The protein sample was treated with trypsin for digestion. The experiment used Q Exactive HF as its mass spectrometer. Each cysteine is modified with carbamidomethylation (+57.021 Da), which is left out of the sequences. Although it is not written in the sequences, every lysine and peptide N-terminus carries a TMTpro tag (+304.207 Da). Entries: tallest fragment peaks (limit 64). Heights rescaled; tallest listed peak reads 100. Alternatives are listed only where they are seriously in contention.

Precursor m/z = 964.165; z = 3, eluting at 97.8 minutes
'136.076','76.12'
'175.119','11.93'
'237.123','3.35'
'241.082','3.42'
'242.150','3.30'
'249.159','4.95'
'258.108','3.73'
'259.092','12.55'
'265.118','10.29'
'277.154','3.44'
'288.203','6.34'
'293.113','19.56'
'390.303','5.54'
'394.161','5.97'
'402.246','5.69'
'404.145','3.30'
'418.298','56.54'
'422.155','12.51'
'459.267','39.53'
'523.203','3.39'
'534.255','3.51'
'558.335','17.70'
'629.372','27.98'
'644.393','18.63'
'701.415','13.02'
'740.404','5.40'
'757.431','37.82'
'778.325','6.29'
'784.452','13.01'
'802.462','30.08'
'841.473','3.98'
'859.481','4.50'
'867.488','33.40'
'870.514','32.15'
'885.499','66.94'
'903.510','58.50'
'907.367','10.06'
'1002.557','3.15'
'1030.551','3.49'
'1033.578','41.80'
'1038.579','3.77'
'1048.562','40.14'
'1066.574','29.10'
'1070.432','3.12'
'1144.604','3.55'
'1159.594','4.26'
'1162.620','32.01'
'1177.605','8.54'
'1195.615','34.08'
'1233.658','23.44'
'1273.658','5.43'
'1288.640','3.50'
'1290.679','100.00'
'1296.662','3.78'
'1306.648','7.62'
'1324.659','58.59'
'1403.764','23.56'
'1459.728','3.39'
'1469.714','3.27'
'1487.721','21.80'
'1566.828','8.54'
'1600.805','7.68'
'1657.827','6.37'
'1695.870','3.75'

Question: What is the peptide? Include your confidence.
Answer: LPEGTTYEEYLGAEYLQAVGNIR
Assignment confidence: near certain

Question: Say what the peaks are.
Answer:
y1 +R: 175.119
y2 +I: 288.203
y3 +N: 402.246
y4 +G: 459.267
y5 +V: 558.335
y6 +A: 629.372
y7 +Q: 757.431
y8 +L: 870.514
y9 +Y: 1033.578
y10 +E: 1162.620
y11 +A: 1233.658
y12 +G: 1290.679
y13 +L: 1403.764
y14 +Y: 1566.828
y15 +E: 1695.870
b1 +L: 418.298
b3 +PE: 644.393
b4 +G: 701.415
b5 +T: 802.462
b6 +T: 903.510
b7 +Y: 1066.574
b8 +E: 1195.615
b9 +E: 1324.659
b10 +Y: 1487.721
b11 +L: 1600.805
b12 +G: 1657.827
y7-17: 740.404
y10-18: 1144.604
y12-17: 1273.658
b5-18: 784.452
b6-18: 885.499
b7-18: 1048.562
b8-18: 1177.605
b9-18: 1306.648
b10-18: 1469.714
a1: 390.303
a7: 1038.579
a9: 1296.662
a10: 1459.728
internal TY-28: 237.123
internal EE-18: 241.082
internal LQ: 242.150
internal YL-28: 249.159
internal GAE: 258.108
internal EE: 259.092
internal TY: 265.118
internal YL: 277.154
internal YE: 293.113
internal TYE: 394.161
internal YEE-18: 404.145
internal YEE: 422.155
internal TYEE: 523.203
internal EYLQ: 534.255
imm(Y): 136.076

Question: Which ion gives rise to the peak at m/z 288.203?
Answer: Ion: y2. m/z: 288.203. Corresponds to the last 2 residues (IR), charge 1+.

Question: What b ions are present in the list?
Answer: b1, b3, b4, b5, b6, b7, b8, b9, b10, b11 and b12.

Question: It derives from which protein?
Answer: Serotransferrin (Tf, P12346), residues 660 to 682 (not unique: other genes encoding it, 1).